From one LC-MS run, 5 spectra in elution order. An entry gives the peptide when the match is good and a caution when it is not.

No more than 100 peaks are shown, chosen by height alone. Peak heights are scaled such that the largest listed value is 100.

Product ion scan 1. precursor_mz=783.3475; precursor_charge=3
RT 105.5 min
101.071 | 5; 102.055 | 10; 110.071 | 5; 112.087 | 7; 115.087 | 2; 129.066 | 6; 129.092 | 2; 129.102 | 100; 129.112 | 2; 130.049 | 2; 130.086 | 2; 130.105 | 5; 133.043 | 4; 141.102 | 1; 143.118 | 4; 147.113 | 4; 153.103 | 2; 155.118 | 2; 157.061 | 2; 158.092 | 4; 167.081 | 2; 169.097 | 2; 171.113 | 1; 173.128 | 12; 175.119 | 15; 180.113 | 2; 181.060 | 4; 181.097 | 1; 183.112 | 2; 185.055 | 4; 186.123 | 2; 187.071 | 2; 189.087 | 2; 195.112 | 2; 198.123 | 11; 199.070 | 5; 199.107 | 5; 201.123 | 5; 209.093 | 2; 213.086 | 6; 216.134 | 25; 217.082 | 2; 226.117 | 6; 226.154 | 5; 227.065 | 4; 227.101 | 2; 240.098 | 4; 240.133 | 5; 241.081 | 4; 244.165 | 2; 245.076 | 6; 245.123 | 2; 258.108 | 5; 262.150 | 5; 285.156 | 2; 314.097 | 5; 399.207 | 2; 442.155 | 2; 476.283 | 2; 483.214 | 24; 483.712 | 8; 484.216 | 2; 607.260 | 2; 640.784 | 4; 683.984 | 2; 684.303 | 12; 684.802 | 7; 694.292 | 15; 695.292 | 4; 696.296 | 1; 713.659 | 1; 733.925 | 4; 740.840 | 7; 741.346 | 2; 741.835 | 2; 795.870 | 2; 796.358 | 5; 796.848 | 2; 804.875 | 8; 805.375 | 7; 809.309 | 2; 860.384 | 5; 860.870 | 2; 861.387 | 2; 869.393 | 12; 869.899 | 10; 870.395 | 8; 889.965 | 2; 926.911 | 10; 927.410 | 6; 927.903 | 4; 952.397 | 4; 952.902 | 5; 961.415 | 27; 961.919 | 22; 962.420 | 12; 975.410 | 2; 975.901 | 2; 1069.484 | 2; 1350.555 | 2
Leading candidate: LSKS[Phospho]DEQLSSLDRDSGQC[Carbamidomethyl]SR
Estimated confidence: 98%
Matched peaks:
101.071: imm(Q)
102.055: imm(E)
112.087: imm(R-NH3)
129.112: imm(R)
133.043: imm(C(cam))
158.092: y1-NH3
173.128: a2
175.119: y1
183.112: b2-H2O
201.123: b2
240.098: b4-NH3++
245.123: y2-NH3
262.150: y2
483.214: y8++
483.712: y8++ isotope
484.216: y8++ 2nd isotope
607.260: y5
640.784: y11++
684.303: y12++
684.802: y12++ isotope
694.292: y6
695.292: y6 isotope
696.296: y6 2nd isotope
740.840: y13++
741.346: y13++ isotope
795.870: y14-H2O++
796.358: y14-NH3++
804.875: y14++
805.375: y14++ isotope
860.384: y15-H2O++
860.870: y15-NH3++
869.393: y15++
869.899: y15++ isotope
870.395: y15++ 2nd isotope
926.911: y16++
927.410: y16++ isotope
927.903: y16++ 2nd isotope
961.415: y17-H3PO4++
961.919: y17-H3PO4++ isotope
962.420: y17-H3PO4++ 2nd isotope
1350.555: y12-NH3

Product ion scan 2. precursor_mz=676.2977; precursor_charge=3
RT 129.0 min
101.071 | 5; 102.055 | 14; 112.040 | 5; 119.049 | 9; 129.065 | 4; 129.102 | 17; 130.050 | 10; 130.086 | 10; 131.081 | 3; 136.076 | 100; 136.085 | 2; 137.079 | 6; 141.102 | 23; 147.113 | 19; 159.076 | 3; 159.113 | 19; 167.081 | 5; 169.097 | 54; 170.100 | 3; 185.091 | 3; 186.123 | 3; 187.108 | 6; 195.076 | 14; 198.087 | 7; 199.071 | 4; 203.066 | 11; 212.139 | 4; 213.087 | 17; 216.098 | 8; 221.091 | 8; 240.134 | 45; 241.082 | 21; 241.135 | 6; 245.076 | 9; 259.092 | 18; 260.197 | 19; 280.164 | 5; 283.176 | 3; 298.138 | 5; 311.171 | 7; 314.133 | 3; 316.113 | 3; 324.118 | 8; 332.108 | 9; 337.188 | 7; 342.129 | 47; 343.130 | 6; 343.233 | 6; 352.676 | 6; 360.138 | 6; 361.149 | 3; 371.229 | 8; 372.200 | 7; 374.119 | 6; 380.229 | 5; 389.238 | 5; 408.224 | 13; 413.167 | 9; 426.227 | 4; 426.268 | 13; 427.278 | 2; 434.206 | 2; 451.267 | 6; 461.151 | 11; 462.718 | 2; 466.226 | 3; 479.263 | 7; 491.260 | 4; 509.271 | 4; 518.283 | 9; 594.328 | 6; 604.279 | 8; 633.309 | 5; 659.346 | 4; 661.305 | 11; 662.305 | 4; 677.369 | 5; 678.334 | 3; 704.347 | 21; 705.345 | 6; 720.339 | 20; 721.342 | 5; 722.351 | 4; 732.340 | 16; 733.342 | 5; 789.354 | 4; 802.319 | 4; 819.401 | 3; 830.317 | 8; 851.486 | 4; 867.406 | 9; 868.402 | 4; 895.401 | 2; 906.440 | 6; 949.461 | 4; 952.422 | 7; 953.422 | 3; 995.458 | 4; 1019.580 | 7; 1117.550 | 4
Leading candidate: SQRYS[Phospho]GAYGASVSDEELK
Estimated confidence: 98%
Matched peaks:
101.071: imm(Q)
102.055: imm(E)
129.102: y1-H2O
130.086: y1-NH3
136.076: imm(Y)
137.079: imm(Y) isotope
147.113: y1
198.087: b2-H2O
199.071: b2-NH3
216.098: b2
260.197: y2
332.108: int(SDE)
371.229: y3-H2O
372.200: b3
374.119: int(DEE)
389.238: y3
461.151: int(SDEE)
518.283: y4
604.279: b5-H3PO4
633.309: y5
661.305: b6-H3PO4
662.305: b6-H3PO4 isotope
720.339: y6
721.342: y6 isotope
722.351: y6 2nd isotope
732.340: b7-H3PO4
733.342: b7-H3PO4 isotope
802.319: a7
819.401: y7
830.317: b7
895.401: b8-H3PO4
906.440: y8
952.422: b9-H3PO4
953.422: b9-H3PO4 isotope

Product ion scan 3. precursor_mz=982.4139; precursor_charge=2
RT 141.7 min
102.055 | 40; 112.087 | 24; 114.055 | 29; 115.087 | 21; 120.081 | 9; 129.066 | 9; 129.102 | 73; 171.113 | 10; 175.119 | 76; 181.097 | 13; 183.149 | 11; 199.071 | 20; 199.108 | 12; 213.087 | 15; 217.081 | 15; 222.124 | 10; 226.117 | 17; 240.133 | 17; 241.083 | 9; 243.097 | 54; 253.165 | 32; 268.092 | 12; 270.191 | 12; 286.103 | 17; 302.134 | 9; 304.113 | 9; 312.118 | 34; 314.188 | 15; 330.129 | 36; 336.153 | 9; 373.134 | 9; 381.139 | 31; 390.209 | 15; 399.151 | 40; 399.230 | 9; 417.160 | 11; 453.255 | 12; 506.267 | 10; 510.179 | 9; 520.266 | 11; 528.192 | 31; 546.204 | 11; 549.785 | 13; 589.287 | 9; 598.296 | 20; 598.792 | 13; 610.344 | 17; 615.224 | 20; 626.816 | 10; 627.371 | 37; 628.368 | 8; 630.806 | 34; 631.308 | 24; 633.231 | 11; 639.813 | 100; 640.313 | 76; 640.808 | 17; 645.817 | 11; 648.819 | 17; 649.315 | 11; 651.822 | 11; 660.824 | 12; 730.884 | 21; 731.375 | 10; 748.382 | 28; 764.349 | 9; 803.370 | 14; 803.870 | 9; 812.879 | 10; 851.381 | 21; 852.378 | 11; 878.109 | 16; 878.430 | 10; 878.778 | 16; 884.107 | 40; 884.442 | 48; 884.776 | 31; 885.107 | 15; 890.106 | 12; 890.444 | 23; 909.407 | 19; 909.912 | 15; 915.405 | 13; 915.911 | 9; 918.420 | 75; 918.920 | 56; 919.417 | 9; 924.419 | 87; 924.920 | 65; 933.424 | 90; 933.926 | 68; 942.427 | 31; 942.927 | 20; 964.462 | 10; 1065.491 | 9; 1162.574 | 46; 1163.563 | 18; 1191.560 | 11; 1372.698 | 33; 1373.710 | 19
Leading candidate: [Acetyl]-AESSESFTMASS[Phospho]PAQRR
Estimated confidence: 95%
Matched peaks:
102.055: imm(E)
112.087: imm(R-NH3)
114.055: b1
120.081: imm(F)
175.119: y1
243.097: b2
286.103: int(ESS-H2O)
302.134: a3
304.113: int(ESS)
312.118: b3-H2O
330.129: b3
336.153: int(SFT)
399.151: b4-H2O
417.160: b4
453.255: int(PAQR)
528.192: b5-H2O
546.204: b5
610.344: y5-NH3
615.224: b6-H2O
627.371: y5
633.231: b6
660.824: y12-H3PO4++
933.424: parent-H3PO4++
933.926: parent-H3PO4++ isotope

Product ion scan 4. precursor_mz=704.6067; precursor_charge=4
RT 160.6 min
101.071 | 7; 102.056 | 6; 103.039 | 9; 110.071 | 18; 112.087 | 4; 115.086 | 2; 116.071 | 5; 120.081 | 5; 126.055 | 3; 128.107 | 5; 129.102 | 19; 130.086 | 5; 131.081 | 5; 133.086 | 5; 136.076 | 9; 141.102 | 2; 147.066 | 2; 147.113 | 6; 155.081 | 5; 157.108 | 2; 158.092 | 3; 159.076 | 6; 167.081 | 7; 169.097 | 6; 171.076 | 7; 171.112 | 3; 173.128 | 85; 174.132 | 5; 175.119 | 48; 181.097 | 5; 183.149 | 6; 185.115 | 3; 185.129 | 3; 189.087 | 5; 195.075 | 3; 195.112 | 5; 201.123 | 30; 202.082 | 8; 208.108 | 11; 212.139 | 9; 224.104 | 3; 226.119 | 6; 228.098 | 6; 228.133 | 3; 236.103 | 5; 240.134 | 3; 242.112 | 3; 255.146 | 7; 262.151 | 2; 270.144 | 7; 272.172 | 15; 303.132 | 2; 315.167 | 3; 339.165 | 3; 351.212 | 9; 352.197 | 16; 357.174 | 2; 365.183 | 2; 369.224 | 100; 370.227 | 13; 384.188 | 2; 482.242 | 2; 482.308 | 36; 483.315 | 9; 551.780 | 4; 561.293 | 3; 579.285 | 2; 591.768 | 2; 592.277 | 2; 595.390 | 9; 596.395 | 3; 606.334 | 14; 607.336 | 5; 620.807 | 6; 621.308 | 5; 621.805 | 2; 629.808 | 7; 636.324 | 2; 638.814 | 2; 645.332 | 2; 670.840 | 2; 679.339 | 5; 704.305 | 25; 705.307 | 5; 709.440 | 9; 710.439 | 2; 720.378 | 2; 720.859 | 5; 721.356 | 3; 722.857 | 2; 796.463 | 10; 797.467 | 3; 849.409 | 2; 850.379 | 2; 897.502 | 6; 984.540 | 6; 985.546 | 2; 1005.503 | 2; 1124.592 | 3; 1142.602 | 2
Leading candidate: TVSS[Phospho]PPTSPRPGSAATVSASTSNIIPPR
Estimated confidence: 30%
Other candidates: TVS[Phospho]SPPTSPRPGSAATVSASTSNIIPPR, probability 15%; TVSSPPTS[Phospho]PRPGSAATVSASTSNIIPPR, probability 15%; TVSSPPTSPRPGS[Phospho]AATVSASTSNIIPPR, probability 10%
The doubt is over which residue is modified.
Matched peaks, taking the likeliest candidate:
112.087: imm(R-NH3)
131.081: int(SA-CO)
155.081: int(PG)
157.108: y1-H2O
158.092: y1-NH3
159.076: int(SA)
171.076: int(TS-H2O)
173.128: a2
174.132: a2 isotope
175.119: y1
185.115: y3++
189.087: int(TS)
195.112: int(PP)
201.123: b2
202.082: int(SN)
224.104: int(PGS-H2O)
228.133: int(NI)
242.112: int(PGS)
255.146: y2-NH3
270.144: b3-H2O
272.172: y2
303.132: int(TSN)
315.167: int(SNI)
351.212: y3-H2O
352.197: y3-NH3
357.174: b4-H3PO4
369.224: y3
370.227: y3 isotope
384.188: int(PGSAA)
482.308: y4
483.315: y4 isotope
595.390: y5
596.395: y5 isotope
679.339: y27++++
709.440: y6
710.439: y6 isotope
796.463: y7
797.467: y7 isotope
897.502: y8
984.540: y9
985.546: y9 isotope
1124.592: y11-H2O
1142.602: y11

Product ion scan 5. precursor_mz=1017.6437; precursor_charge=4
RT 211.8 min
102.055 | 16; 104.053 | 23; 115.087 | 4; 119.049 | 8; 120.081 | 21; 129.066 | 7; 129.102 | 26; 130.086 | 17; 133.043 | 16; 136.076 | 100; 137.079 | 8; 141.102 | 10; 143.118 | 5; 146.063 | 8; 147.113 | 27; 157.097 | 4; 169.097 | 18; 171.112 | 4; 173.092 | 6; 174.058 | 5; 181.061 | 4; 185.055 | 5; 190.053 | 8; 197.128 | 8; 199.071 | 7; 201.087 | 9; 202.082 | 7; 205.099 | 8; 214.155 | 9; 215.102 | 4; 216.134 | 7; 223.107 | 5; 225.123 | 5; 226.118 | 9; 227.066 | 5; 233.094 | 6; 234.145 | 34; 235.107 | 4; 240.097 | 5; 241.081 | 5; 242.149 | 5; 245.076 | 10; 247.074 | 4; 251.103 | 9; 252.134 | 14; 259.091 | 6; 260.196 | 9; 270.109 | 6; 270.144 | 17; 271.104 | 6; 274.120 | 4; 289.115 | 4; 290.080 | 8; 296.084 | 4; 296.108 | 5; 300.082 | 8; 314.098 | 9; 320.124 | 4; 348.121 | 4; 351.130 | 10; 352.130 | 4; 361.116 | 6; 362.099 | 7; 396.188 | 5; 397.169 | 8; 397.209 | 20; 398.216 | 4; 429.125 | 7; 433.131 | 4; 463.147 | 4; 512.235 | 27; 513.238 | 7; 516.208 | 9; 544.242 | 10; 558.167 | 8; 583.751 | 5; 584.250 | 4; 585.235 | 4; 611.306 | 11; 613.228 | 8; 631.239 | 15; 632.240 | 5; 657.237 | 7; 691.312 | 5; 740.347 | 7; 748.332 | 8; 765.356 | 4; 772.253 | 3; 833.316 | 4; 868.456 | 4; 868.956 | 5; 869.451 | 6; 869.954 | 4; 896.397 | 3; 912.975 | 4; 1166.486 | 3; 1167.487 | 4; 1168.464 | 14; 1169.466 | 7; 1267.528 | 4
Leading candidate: QLGDFFGMSNSYAEC[Carbamidomethyl]YPATMDDMAVDS[Phospho]DEEVDYSK
Estimated confidence: 85%
Matched peaks:
102.055: imm(E)
104.053: imm(M)
120.081: imm(F)
129.102: y1-H2O
130.086: y1-NH3
133.043: imm(C(cam))
136.076: imm(Y)
137.079: imm(Y) isotope
141.102: int(PA-CO)
143.118: int(LG-CO)
147.113: y1
169.097: int(PA)
171.112: int(LG)
173.092: int(AT)
201.087: int(AE)
202.082: int(SN)
205.099: int(FG)
214.155: a2
215.102: int(VD)
216.134: y2-H2O
223.107: int(SY-CO)
225.123: b2-NH3
227.066: int(DE-H2O)
233.094: int(TM)
234.145: y2
235.107: int(YA)
241.081: int(EE-H2O)
242.149: b2
245.076: int(DE)
247.074: int(MD)
251.103: int(SY)
252.134: int(PAT-H2O)
259.091: int(EE)
270.144: int(PAT)
271.104: int(SNS-H2O)
289.115: int(SNS)
290.080: int(EC[Carbamidomethyl])
320.124: int(GDF)
348.121: int(TMD)
361.116: int(AEC[Carbamidomethyl])
362.099: int(MDD)
396.188: b4-H2O
397.169: b4-NH3
397.209: y3
463.147: int(TMDD)
512.235: y4
513.238: y4 isotope
516.208: int(PATMD)
544.242: b5-NH3
611.306: y5
631.239: int(PATMDD)
632.240: int(PATMDD) isotope
691.312: b6-NH3
740.347: y6
748.332: b7-NH3
765.356: b7
896.397: b8
1166.486: b11-H2O
1167.487: b11-NH3
1168.464: y10-H3PO4
1169.466: y10-H3PO4 isotope
1267.528: y11-H3PO4

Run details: The sample material stems from Homo sapiens. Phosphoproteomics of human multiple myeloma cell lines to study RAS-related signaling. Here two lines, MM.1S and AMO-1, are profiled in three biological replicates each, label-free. Experimental condition: health: multiple myeloma; strain: MM.1S; extract: phosphopeptide enrichment (Fe3+-IMAC). Digestion of the proteins employed trypsin. Acquisition details: instrument Q Exactive Plus, fragmentation HCD.